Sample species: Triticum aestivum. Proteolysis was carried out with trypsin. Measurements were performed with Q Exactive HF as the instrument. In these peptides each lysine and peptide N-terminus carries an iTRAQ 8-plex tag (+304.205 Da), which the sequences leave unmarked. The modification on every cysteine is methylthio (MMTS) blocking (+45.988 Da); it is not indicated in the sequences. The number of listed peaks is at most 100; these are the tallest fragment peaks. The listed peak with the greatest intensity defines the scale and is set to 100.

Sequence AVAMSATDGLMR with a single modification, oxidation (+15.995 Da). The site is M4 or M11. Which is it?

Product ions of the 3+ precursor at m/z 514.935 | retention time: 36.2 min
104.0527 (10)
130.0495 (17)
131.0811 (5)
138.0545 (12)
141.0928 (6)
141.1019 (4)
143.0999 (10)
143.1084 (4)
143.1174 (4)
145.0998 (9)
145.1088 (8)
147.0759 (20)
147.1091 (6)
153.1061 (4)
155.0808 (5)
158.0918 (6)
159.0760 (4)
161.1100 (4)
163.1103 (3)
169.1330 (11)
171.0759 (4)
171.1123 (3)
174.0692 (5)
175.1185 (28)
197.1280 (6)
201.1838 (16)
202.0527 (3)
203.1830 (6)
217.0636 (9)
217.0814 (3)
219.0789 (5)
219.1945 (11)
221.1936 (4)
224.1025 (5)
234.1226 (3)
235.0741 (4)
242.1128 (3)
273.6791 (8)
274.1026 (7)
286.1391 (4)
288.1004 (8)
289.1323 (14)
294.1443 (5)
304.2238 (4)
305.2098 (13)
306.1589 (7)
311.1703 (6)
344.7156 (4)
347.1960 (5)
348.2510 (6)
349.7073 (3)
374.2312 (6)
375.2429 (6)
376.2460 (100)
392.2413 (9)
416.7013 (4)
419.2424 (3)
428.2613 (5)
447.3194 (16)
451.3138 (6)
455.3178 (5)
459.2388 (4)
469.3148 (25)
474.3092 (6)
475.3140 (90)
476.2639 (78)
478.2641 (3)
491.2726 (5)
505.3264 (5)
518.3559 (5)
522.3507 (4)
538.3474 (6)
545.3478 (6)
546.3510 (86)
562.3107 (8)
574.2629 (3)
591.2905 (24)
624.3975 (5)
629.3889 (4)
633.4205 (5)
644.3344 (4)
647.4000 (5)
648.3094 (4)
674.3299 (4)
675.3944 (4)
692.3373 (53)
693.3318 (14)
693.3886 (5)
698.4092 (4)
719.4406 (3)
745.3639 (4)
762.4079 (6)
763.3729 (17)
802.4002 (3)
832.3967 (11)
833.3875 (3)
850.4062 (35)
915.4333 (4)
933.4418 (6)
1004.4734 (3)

Answer: M4 (AVAM[Oxidation]SATDGLMR). Localization to M4 is in line with y4 at 476.2639, y6 at 692.3373 and y8 at 850.4062; localization to M11 is not.

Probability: 99%
What each peak is:
376.25,b1
475.31,b2
546.35,b3
476.26,y4
692.34,y6
850.41,y8
175.12,y1
591.29,y5
763.37,y7
447.32,a2
289.13,y2-17
305.21,whole tag
832.40,y8-18
104.05,imm M
217.06,int. M[Oxidation]S-18
274.10,int. TDG
306.16,y2
762.41,b5-18
348.25,a1
158.09,y1-17
933.44,y9-64
219.08,int. AM[Oxidation]
131.08,int. SA-28
693.39,b4
518.36,a3
459.24,y4-17
416.70,y8-18^2+
235.07,int. M[Oxidation]S
674.33,y6-18
745.36,y7-18
159.08,int. SA
143.12,int. VA-28
629.39,b4-64
286.14,int. DGL
419.24,y3
171.11,int. VA
217.08,int. TD
574.26,y5-17
1004.47,y10-64
833.39,y8-17